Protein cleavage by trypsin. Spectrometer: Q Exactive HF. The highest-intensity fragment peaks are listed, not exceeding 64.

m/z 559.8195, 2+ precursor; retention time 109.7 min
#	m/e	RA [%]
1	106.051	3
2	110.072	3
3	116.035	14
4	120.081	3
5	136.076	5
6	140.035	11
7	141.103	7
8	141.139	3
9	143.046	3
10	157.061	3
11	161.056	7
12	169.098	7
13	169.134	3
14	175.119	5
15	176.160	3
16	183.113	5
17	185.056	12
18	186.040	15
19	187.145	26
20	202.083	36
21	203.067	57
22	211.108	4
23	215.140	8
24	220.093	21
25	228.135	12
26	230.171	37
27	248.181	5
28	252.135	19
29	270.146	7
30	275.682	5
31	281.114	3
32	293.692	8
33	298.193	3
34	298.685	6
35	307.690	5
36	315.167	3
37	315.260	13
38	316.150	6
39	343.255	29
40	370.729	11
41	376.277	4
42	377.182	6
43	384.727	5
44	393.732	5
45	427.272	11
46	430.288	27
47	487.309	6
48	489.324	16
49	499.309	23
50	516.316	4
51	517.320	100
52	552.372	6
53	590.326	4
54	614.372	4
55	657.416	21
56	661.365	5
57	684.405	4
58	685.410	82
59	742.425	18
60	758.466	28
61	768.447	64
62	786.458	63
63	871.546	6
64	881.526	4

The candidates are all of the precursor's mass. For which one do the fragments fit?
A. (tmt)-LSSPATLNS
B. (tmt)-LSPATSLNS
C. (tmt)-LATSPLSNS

Answer: A

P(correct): 0.99
Peak labels: y(1) +S = 106.051 | y(2) +N = 220.093 | b(1) +(tmt)-L = 343.255 | b(2) +S = 430.288 | b(3) +S = 517.320 | b(4) +P = 614.372 | b(5) +A = 685.410 | b(6) +T = 786.458 | y(2)-H2O = 202.083 | y(2)-NH3 = 203.067 | y(3)-H2O = 315.167 | y(3)-NH3 = 316.150 | b(3)-H2O = 499.309 | b(6)-H2O = 768.447 | b(7)-H2O = 881.526 | a(1) = 315.260 | a(3) = 489.324 | a(5) = 657.416 | a(6) = 758.466 | internal PA-CO = 141.103 | internal PA = 169.098 | internal TL-CO = 187.145 | internal TL = 215.140 | internal LN = 228.135 | internal PAT-H2O = 252.135 | internal PAT = 270.146 | tag ion = 230.171